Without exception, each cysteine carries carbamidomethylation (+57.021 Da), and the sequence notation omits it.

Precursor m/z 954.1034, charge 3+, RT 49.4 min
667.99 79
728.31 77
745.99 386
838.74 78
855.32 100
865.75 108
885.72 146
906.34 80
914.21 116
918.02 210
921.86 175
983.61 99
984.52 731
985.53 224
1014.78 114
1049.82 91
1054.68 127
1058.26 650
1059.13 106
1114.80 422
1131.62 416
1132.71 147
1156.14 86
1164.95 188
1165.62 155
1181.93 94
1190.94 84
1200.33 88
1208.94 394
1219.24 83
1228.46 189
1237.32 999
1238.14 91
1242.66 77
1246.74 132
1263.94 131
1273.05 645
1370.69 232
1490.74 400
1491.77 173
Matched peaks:
mz,ion
1237.32,y23²⁺
984.52,y9
1058.26,y19²⁺
1273.05,y24²⁺
1114.80,y20²⁺
1131.62,y10
1490.74,y13
1208.94,y22²⁺
745.99,y13²⁺
1370.69,b14
985.53,y9 isotope
1164.95,y21²⁺
1491.77,y13 isotope
1132.71,y10 isotope
1246.74,y11
914.21,y16²⁺
1014.78,y18²⁺
865.75,b17²⁺
1156.14,y21-H2O²⁺
728.31,b8-H2O
1242.66,b13
Rank 1: MGQAGSTISNSHAQPFDFPDD[-18.0106]SQNAKK, probability 0.35; else MGQAGSTISNSHAQPFDFPD[-18.0106]DSQNAKK, probability 0.30; else MGQAGSTISNSHAQPFDFPDDS[-18.0106]QNAKK, probability 0.20; else other, probability 0.15
Localization is not certain.
Source protein: Gap junction alpha-1 protein (Gja1, P23242) | Location: 320-346 | Taxon: Mus musculus | Measured neutral mass: 2859.288 Da

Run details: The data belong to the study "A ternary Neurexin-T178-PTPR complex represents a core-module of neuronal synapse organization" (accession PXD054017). Species in the dataset: Mus musculus and Rattus norvegicus. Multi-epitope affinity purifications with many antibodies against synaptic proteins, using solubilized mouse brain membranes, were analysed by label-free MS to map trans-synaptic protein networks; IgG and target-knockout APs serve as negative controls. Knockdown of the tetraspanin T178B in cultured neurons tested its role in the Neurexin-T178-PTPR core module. Recorded for this sample: material: brain membrane fraction; treatment: affinity purification with anti-XKR6; method: Orbitrap Elite, CID top10. Protein digestion was performed with trypsin. Fragment masses are of low resolution, good to about 0.5 m/z.